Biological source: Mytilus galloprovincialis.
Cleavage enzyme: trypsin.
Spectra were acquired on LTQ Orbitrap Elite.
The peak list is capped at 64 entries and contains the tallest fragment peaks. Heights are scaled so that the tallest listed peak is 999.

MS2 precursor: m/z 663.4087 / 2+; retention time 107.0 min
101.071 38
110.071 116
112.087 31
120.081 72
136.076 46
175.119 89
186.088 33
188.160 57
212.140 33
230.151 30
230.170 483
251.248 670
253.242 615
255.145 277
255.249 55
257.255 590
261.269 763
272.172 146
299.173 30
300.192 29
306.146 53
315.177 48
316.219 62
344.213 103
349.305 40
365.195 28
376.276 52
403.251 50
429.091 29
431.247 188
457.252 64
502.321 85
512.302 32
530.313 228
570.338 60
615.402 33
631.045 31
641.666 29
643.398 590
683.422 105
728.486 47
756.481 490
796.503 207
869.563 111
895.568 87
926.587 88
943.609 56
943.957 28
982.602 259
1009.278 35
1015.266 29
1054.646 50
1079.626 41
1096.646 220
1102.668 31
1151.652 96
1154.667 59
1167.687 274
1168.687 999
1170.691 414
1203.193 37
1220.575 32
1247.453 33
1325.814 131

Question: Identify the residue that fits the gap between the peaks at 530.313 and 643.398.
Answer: A gap of 113.085 fits leucine or isoleucine (L/I), residue mass 113.084.

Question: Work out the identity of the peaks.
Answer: y1 +R 175.119 | y2 +P 272.172 | y4 +GQ 457.252 | y5 +I 570.338 | y6 +I 683.422 | y7 +L 796.503 | y8 +V 895.568 | y9 +S 982.602 | b1 +(+229.16)-N 344.213 | b2 +S 431.247 | b3 +V 530.313 | b4 +L 643.398 | b5 +I 756.481 | b6 +I 869.563 | b7 +G 926.587 | b8 +Q 1054.646 | y2-NH3 255.145 | b3-H2O 512.302 | a1 316.219 | a2 403.251 | a3 502.321 | a4 615.402 | a5 728.486 | precursor 1325.814 | int IGQ 299.173 | int SVL 300.192 | immonium Q 101.071 | immonium R-NH3 112.087 | whole tag 230.170

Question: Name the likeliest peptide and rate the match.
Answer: (+229.16)-NSVLIIGQPR
Confidence in the match: confident

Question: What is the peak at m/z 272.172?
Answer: The peak at m/z 272.172 is assigned to y2, which represents the last 2 residues (PR), charge 1+.